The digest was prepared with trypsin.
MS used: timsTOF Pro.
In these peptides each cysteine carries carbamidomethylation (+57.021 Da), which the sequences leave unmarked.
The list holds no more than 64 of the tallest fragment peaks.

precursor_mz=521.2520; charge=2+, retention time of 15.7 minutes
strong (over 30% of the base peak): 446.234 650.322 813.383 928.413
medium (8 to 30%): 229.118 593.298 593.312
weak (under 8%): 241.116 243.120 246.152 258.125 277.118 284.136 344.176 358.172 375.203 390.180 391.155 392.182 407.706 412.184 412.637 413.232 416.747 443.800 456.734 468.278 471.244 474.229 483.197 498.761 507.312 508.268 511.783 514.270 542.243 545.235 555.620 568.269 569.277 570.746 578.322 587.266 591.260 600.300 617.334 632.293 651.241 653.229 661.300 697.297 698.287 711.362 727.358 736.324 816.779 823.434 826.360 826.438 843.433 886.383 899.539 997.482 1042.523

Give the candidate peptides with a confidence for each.
IDYGFAEAR
Probability correct: 99%

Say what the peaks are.
229.118,b2
246.152,y2
358.172,y3-NH3
375.203,y3
392.182,b3
446.234,y4
593.298,y5
650.322,y6
813.383,y7
928.413,y8

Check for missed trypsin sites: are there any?
No.

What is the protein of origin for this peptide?
Small ribosomal subunit protein uS3 (rpsC, B2UMT3), residues 184 to 192.

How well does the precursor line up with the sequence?
Error in ppm: -3.1 (calculated m/z 521.2536).